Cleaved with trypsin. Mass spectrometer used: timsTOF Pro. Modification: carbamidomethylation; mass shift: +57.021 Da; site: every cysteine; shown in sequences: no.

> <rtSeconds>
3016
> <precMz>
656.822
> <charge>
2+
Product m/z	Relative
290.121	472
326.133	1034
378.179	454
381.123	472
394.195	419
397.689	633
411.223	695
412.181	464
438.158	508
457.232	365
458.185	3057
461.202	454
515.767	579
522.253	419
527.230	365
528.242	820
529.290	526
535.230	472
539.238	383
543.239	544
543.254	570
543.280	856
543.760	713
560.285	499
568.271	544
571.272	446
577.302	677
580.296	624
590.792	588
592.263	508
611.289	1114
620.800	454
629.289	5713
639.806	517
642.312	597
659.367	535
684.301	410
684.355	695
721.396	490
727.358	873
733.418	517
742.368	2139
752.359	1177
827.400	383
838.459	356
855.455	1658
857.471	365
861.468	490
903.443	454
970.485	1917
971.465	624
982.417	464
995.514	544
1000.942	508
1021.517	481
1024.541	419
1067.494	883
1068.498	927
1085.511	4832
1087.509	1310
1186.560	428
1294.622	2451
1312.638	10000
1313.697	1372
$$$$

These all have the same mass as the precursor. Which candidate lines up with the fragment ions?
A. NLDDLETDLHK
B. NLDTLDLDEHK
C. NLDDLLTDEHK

Result: C, NLDDLLTDEHK. b and y ions matched in the spectrum: 7 for A, 4 for B and 10 for C.

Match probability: 99%
Fragment ions: 326.133 (b3-NH3) | 457.232 (int. LDDL) | 458.185 (b4) | 528.242 (y4) | 543.254 (y9^2+) | 543.280 (a5) | 543.760 (y9^2+ iso1) | 571.272 (b5) | 590.792 (y10-H2O^2+) | 629.289 (y5) | 684.355 (b6) | 742.368 (y6) | 855.455 (y7) | 970.485 (y8) | 1067.494 (y9-H2O) | 1068.498 (y9-H2O iso1) | 1085.511 (y9) | 1312.638 (prec)